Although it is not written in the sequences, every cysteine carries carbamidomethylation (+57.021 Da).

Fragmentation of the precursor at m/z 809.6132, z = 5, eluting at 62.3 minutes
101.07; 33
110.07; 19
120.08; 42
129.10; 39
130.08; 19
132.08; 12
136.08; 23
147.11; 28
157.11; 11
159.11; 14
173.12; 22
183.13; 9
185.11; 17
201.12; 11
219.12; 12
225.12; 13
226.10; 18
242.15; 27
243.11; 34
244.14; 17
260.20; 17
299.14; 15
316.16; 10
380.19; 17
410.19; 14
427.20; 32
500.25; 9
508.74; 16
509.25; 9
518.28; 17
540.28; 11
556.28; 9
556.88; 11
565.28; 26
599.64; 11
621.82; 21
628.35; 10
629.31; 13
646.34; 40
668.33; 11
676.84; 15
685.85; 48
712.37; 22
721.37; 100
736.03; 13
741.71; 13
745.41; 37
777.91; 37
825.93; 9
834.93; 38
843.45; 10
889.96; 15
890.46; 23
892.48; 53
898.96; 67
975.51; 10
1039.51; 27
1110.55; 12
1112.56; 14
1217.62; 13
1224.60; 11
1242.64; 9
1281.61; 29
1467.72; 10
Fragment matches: 147.11 = y(1) +K, 260.20 = y(2) +L, 518.28 = y(4) +EE, 646.34 = y(5) +Q, 745.41 = y(6) +V, 892.48 = y(7) +F, 1039.51 = y(8) +M[+15.9949], 1110.55 = y(9) +A, 1224.60 = y(10) +N, 1281.61 = y(11) +G, 1467.72 = y(13) +SV, 380.19 = b(3) +EIH, 508.74 = b(8)++, 565.28 = b(9)++ +L, 1242.64 = b(10) +L, 621.82 = b(10)++, 685.85 = b(11)++ +Q, 721.37 = b(12)++ +A, 777.91 = b(13)++ +L, 834.93 = b(14)++ +N, 898.96 = b(15)++ +Q, 599.64 = b(15)+++, 741.71 = b(19)+++, 629.31 = y(5)-NH3, 975.51 = y(8)-CH4SO, 1217.62 = y(11)-CH4SO, 556.28 = b(9)-H2O++, 712.37 = b(12)-H2O++, 825.93 = b(14)-H2O++, 889.96 = b(15)-H2O++, 890.46 = b(15)-NH3++, 540.28 = internal PSNQL, 101.07 = imm Q, 110.07 = imm H, 120.08 = imm F
Peptide call: EIHHSFQHLLQALNQPSNQLQLSVGNAM[+15.9949]FVQEELK [very high, 99%]
Theoretical neutral mass: 4043.0323 Da
Precursor error: -0.7 ppm
Share of listed intensity explained: 66%
Bond coverage: 21 of 34

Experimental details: Digestion was done with trypsin. MS instrument: Q Exactive HF-X.